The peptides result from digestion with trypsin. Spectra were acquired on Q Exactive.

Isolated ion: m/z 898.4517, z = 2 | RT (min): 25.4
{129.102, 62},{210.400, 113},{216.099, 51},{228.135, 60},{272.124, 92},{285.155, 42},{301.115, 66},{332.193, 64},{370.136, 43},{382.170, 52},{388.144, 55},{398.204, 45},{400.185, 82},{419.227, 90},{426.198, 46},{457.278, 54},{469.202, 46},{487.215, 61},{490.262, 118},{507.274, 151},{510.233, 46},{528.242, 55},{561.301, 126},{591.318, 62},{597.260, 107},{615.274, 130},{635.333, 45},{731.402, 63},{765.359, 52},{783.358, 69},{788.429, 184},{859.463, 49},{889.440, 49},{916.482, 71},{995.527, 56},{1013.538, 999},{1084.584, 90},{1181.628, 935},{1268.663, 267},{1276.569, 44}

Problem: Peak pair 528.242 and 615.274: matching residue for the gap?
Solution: Difference 87.032, in line with serine (S) (residue mass 87.032).

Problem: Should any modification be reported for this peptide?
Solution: No modifications to list.

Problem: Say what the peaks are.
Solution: y4 = 332.19 | y5 = 419.23 | y6 = 490.26 | y7 = 561.30 | y9 = 731.40 | y10 = 788.43 | y11 = 859.46 | y12 = 916.48 | y13 = 1013.54 | y13 2+ = 507.27 | y14 = 1084.58 | y15 = 1181.63 | y15 2+ = 591.32 | y16 = 1268.66 | b3 = 228.14 | b4 = 285.16 | b5 = 400.19 | b6 = 528.24 | b7 = 615.27 | b9 = 783.36 | y1-H2O = 129.10 | y13-H2O = 995.53 | b5-H2O = 382.17 | b6-H2O = 510.23 | b7-H2O = 597.26 | b9-H2O = 765.36 | precursor-H2O 2+ = 889.44 | internal QS = 216.10 | internal VGD = 272.12 | internal GDQ = 301.12 | internal GDQS = 388.14

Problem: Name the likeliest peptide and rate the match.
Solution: GAVGDQSPAPGAGGLAASGGAK
Chance of being right: 0.99
Next best: none

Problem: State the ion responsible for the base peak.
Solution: m/z 1013.538, ion y13, the last 13 residues (PGAGGLAASGGAK), charge 1+.

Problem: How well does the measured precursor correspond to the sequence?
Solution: The calculated m/z comes out at 898.4503, for an error of +1.6 ppm.

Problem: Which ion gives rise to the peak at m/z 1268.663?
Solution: The annotation at m/z 1268.663 is y16, which stands for the last 16 residues (SPAPGAGGLAASGGAK), charge 1+.